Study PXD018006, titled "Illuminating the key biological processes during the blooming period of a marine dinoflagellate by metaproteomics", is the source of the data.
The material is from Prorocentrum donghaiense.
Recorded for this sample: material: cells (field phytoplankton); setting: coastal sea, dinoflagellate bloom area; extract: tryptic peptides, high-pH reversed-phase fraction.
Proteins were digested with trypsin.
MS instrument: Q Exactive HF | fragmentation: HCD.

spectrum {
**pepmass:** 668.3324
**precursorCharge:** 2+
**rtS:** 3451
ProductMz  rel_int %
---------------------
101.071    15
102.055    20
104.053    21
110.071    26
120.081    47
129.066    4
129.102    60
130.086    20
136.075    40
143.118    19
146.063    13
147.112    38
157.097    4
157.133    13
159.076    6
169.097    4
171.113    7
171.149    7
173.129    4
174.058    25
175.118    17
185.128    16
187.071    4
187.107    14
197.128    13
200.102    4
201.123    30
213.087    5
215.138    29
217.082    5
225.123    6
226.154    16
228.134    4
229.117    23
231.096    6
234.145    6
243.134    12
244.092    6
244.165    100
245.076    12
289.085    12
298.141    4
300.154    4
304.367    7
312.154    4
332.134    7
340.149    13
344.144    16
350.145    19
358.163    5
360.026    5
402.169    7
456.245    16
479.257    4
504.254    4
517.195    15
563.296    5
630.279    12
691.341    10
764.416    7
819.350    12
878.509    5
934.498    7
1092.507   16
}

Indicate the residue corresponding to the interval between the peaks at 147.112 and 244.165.
A residue mass of 97.053, that of proline (P), matches the observed gap of 97.053.

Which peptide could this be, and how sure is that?
1. (+42.01)-MDIDLLHPDPK | high, 99%

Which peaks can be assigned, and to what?
244.165	y2
129.102	y1-H2O
147.112	y1
110.071	H immonium
174.058	b1
104.053	M immonium
130.086	y1-NH3
350.145	internal HPD
226.154	y2-H2O
456.245	y4
344.144	internal DID
1092.507	b9
517.195	b4
146.063	a1
289.085	b2
630.279	b5
934.498	y8
402.169	b3
479.257	internal DLLH

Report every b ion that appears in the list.
b1, b2, b3, b4, b5 and b9.

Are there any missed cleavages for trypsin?
Zero.

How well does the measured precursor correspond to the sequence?
That is an error of -2.8 ppm, since the calculated m/z is 668.3343.